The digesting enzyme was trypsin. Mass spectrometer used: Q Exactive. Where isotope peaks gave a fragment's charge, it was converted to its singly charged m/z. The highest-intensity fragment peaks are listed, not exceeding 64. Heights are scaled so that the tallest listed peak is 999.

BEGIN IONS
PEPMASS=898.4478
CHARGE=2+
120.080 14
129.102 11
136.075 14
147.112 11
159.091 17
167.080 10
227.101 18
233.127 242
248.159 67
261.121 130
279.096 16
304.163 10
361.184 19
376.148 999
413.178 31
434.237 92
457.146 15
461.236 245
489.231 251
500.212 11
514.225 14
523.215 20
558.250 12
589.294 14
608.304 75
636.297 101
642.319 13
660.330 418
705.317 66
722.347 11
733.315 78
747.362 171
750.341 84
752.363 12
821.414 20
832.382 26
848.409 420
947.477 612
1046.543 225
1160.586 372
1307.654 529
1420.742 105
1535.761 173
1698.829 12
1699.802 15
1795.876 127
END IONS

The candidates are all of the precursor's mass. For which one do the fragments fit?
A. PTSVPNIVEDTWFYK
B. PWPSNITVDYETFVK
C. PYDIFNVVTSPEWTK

C
Matches (b and y ions) = 2 for A, 2 for B and 18 for C.

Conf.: firm
Peak annotations:
147.112: y1
248.159: y2
434.237: y3
660.330: y5
747.362: y6
848.409: y7
947.477: y8
1046.543: y9
1160.586: y10
1307.654: y11
1420.742: y12
1535.761: y13
1698.829: y14
261.121: b2
376.148: b3
489.231: b4
636.297: b5
750.341: b6
129.102: y1-H2O
642.319: y5-H2O
733.315: b6-NH3
832.382: b7-NH3
233.127: a2
461.236: a4
608.304: a5
722.347: a6
1795.876: precursor
227.101: internal-PE
279.096: internal-YD
361.184: internal-FNV
413.178: internal-PEW
500.212: internal-SPEW
514.225: internal-PEWT
120.080: immonium F
136.075: immonium Y
159.091: immonium W